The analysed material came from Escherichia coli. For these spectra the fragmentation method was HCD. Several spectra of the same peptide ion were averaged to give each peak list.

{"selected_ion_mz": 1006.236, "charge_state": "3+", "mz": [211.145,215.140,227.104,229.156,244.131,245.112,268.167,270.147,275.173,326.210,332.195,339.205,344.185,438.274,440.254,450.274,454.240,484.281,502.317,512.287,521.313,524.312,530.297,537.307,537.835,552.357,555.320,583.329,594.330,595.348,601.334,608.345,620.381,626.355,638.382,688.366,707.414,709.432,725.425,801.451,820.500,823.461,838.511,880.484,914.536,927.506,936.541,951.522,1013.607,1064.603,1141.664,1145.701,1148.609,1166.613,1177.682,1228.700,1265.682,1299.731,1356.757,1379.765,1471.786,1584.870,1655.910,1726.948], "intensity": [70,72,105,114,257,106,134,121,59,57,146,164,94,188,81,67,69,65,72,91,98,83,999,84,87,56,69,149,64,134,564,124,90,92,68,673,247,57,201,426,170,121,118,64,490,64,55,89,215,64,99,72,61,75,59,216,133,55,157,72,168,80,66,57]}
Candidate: SSLPVAAVLPELLAALDGASQVLLSAPTGAGK - high, 99%
Modified residues: none
Elemental formula: C135H230N34O43
Bonds covered: 23 of 31
Fragment matches: LP internal 211.145; PE internal 227.104; PVA internal 268.167; b3-18 270.147; y3 275.173; y4 332.195; PVAA internal 339.205; PVAAV internal 438.274; b5 484.281; y6-18 512.287; PELLA internal 524.312; y6 530.297; b6-18 537.307; b6 555.320; y7-18 583.329; PELLAA internal 595.348; y7 601.334; b7-18 608.345; b7 626.355; y8 688.366; b8-18 707.414; b8 725.425; y9 801.451; b9-18 820.500; b9 838.511; y10 914.536; y11 1013.607; b11 1064.603; y12 1141.664; b12 1177.682; y13 1228.700; y14 1299.731; y15 1356.757; y16 1471.786; y17 1584.870; y18 1655.910; y19 1726.948